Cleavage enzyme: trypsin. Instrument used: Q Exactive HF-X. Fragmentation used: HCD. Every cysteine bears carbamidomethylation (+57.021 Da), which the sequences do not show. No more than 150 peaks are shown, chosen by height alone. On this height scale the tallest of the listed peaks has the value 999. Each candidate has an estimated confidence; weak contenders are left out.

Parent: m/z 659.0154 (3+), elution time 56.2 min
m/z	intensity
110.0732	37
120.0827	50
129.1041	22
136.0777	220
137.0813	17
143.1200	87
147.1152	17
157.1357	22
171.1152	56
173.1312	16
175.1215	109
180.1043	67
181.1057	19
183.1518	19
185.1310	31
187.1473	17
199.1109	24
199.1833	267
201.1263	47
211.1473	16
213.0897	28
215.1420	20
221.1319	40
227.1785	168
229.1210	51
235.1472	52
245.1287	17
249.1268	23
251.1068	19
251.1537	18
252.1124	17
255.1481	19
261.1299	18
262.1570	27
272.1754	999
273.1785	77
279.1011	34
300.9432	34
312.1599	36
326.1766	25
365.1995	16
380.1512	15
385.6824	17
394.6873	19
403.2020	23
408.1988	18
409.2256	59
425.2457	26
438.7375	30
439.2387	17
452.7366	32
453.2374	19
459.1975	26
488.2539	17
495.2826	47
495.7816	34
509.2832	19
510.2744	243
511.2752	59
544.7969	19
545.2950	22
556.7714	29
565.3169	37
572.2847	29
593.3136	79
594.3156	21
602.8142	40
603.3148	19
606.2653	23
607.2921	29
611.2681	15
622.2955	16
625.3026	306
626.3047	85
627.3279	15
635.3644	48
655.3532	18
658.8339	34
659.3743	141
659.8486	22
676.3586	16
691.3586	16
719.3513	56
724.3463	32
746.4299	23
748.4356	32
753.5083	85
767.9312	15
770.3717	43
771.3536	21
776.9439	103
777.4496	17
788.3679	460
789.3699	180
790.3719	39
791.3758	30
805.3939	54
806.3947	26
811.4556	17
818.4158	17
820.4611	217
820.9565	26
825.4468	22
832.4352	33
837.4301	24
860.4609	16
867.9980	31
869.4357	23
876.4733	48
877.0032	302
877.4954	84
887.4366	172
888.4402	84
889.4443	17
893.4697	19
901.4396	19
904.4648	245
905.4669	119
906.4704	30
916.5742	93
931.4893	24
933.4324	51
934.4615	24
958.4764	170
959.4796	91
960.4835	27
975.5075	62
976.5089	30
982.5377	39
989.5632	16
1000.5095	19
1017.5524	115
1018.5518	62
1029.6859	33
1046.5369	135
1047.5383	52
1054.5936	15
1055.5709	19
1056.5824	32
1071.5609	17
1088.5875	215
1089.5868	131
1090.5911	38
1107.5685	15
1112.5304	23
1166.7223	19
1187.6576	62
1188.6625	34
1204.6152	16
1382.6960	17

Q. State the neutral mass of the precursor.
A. First m/z − 1.00728, then × 3: 1974.024 Da.

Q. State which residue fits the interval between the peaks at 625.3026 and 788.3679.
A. The peaks are 163.0653 apart, matching tyrosine (Y) with residue mass 163.0633.

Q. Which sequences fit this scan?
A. LDINHPDVIAVYDTFSR
Confidence in the match: high
Other possibilities: none found

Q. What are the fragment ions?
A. 110.07 -> H immonium | 120.08 -> F immonium | 136.08 -> Y immonium | 137.08 -> Y immonium 13C | 143.12 -> int(AV-CO) | 157.14 -> int(IA-CO) | 171.12 -> int(AV) | 175.12 -> y1+ | 185.13 -> int(IA) | 201.13 -> a2+ | 213.09 -> int(PD) | 221.13 -> int(TF-CO) | 229.12 -> b2+ | 245.13 -> y2-NH3+ | 249.13 -> int(TF) | 251.11 -> int(YD-CO) | 252.11 -> int(NH) | 262.16 -> y2+ | 279.10 -> int(YD) | 312.16 -> int(PDV) | 365.20 -> int(INH) | 380.15 -> int(YDT) | 385.68 -> y6-H2O++ | 394.69 -> y6++ | 403.20 -> b7++ | 409.23 -> y3+ | 452.74 -> b8++ | 453.24 -> b8++ 13C | 509.28 -> b9++ | 510.27 -> y4+ | 511.28 -> y4+ 13C | 544.80 -> b10++ | 545.30 -> b10++ 13C | 565.32 -> a5+ | 593.31 -> b5+ | 594.32 -> b5+ 13C | 607.29 -> y5-H2O+ | 625.30 -> y5+ | 626.30 -> y5+ 13C | 788.37 -> y6+ | 789.37 -> y6+ 13C | 790.37 -> y6+ 13C2 | 791.38 -> y6+ 13C3 | 805.39 -> b7+ | 806.39 -> b7+ 13C | 876.47 -> a8+ | 887.44 -> y7+ | 888.44 -> y7+ 13C | 889.44 -> y7+ 13C2 | 904.46 -> b8+ | 905.47 -> b8+ 13C | 906.47 -> b8+ 13C2 | 958.48 -> y8+ | 959.48 -> y8+ 13C | 960.48 -> y8+ 13C2 | 1017.55 -> b9+ | 1018.55 -> b9+ 13C | 1071.56 -> y9+ | 1088.59 -> b10+ | 1089.59 -> b10+ 13C | 1090.59 -> b10+ 13C2 | 1187.66 -> b11+ | 1188.66 -> b11+ 13C
Looks chimeric with: IPDVM(ox)FIVDPR, charge 2, m/z 659.36; its peaks: 211.15 -> b2+ | 272.18 -> y2+ | 326.18 -> b3+ | 425.25 -> b4+ | 572.28 -> b5+ | 719.35 -> b6+ | 746.43 -> y6+ | 832.44 -> b7+ | 893.47 -> y7+ | 1046.54 -> b9+ | 1107.57 -> y9+ | 1204.62 -> y10+